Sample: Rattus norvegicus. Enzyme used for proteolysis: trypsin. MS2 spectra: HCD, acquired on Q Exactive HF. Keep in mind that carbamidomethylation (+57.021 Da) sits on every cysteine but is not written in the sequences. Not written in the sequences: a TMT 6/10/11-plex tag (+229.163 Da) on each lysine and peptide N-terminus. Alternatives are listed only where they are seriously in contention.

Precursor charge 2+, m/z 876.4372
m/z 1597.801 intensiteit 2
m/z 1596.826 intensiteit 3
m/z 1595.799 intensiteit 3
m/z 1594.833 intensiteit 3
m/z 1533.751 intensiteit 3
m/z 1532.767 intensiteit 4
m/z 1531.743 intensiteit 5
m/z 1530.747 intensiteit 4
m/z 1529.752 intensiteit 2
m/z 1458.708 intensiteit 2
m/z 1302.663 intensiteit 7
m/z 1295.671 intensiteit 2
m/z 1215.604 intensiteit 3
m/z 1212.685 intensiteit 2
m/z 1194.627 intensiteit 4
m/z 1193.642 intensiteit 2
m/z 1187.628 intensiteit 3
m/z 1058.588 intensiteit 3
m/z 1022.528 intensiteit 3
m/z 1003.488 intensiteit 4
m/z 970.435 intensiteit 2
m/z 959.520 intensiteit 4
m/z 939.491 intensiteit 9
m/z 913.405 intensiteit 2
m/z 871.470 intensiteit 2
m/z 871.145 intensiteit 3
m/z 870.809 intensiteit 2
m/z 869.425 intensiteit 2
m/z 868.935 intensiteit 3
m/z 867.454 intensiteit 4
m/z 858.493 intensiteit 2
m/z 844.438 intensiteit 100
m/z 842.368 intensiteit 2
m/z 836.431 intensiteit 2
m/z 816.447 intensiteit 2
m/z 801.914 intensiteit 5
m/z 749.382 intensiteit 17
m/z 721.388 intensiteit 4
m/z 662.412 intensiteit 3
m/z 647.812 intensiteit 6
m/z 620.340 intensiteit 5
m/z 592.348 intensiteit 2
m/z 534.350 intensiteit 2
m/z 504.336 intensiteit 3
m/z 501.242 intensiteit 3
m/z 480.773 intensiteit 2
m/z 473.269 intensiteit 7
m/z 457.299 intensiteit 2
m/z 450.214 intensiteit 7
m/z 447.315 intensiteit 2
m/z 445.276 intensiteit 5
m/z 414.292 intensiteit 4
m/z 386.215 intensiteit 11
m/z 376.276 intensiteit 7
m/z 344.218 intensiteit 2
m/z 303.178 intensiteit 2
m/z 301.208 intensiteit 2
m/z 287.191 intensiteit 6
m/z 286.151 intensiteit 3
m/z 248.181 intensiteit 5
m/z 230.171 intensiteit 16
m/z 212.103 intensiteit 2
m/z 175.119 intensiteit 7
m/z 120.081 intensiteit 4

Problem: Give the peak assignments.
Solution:
120.081,Imm-F
175.119,y1
230.171,cleaved tag
286.151,y2-NH3
287.191,b1
303.178,y2
386.215,y3-CH4SO
445.276,a2
450.214,y3
473.269,b2
501.242,y4-CH4SO
592.348,a3
620.340,b3
721.388,a4
749.382,b4
844.438,prec-CH4SO²⁺
939.491,y8-CH4SO
959.520,b6
1003.488,y8
1058.588,b7
1187.628,b8
1215.604,y10-CH4SO
1302.663,b9

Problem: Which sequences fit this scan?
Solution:
  GWFEPLVEDM(ox)QR (99%)